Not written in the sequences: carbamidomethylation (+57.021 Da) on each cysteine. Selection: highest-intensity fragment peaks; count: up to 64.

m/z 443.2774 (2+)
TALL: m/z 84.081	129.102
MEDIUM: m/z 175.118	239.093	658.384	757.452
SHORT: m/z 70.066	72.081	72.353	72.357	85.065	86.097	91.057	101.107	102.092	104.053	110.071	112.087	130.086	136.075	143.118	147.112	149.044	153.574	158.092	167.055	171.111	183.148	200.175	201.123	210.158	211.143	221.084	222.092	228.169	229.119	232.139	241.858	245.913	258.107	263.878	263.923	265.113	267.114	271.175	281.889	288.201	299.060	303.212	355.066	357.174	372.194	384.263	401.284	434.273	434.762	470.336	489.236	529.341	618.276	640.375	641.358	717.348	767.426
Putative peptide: KVEQIIR - confident, 99%
Modified residues: none
Molecular formula: C39H72N12O11
Theoretical neutral mass: 884.5444 Da
Share of listed intensity explained: 52%
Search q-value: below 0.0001
Annotation: 175.12 y(1) +R; 288.20 y(2) +I; 401.28 y(3) +I; 529.34 y(4) +Q; 658.38 y(5) +E; 757.45 y(6) +V; 228.17 b(2) +KV; 158.09 y(1)-NH3; 271.18 y(2)-NH3; 640.38 y(5)-H2O; 641.36 y(5)-NH3; 210.16 b(2)-H2O; 211.14 b(2)-NH3; 101.11 a(1); 200.18 a(2); 434.27 p-H2O 2+; 434.76 p-NH3 2+; 357.17 int VEQ; 72.08 imm V; 84.08 imm K-NH3; 86.10 imm L/I; 112.09 imm R-NH3

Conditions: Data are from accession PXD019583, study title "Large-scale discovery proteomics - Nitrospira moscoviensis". Source species: Nitrospira moscoviensis. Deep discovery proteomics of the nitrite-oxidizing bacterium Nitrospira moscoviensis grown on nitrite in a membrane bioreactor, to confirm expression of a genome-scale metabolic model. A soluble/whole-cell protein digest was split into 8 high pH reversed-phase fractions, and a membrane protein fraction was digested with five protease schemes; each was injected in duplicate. Sample details: run type: fraction series; strain: M-1; genome: NZ_CP011801.1; material: cells; medium: NOB mineral salts medium with nitrite; setting: membrane bioreactor, steady state; extract: soluble protein fraction, high pH reversed-phase fractionated; fraction: high pH fraction 8. The digest was prepared with trypsin. The spectra were recorded on Q Exactive.